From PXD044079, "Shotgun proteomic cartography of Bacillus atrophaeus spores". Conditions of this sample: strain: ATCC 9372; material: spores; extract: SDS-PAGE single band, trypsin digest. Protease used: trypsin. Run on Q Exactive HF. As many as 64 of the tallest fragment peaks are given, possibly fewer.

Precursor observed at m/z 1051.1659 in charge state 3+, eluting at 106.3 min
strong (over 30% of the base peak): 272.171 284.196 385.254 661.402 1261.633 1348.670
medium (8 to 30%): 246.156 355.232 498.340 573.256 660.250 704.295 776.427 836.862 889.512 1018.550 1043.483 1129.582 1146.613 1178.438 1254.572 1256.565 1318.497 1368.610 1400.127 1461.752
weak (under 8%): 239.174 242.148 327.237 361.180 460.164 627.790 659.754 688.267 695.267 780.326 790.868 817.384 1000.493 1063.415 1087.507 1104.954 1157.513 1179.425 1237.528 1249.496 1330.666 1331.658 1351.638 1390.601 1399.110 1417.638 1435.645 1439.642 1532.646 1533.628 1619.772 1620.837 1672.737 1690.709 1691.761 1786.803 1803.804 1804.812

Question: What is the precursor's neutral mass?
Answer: 3150.476 Da, obtained as 3 × (m/z − 1.00728).

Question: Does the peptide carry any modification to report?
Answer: Yes, as follows: oxidation on M6.

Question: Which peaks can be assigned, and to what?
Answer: 242.148 (AVA internal) | 272.171 (y2) | 284.196 (b3) | 327.237 (a4) | 355.232 (b4) | 385.254 (y3) | 460.164 (SDQE internal) | 498.340 (y4) | 661.402 (y5) | 776.427 (y6) | 836.862 (b16-H2O++) | 889.512 (y7) | 1000.493 (b9) | 1018.550 (y8) | 1129.582 (y9-NH3) | 1146.613 (y9) | 1237.528 (b23-NH3++) | 1261.633 (y10) | 1330.666 (y11-H2O) | 1331.658 (y11-H2O M+1) | 1348.670 (y11) | 1417.638 (b13) | 1461.752 (y12) | 1672.737 (b16-H2O) | 1786.803 (b17-NH3) | 1803.804 (b17) | 1804.812 (b17 M+1)

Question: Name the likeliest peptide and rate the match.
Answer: IAVAPM(+15.99)THYSSNEDGTISDQELDYIIPR (confidence 99%)

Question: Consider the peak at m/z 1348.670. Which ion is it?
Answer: Ion: y11. m/z: 1348.670. Corresponds to the last 11 residues (SDQELDYIIPR), charge 1+.

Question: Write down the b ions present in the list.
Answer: b3, b4, b9, b13 and b17.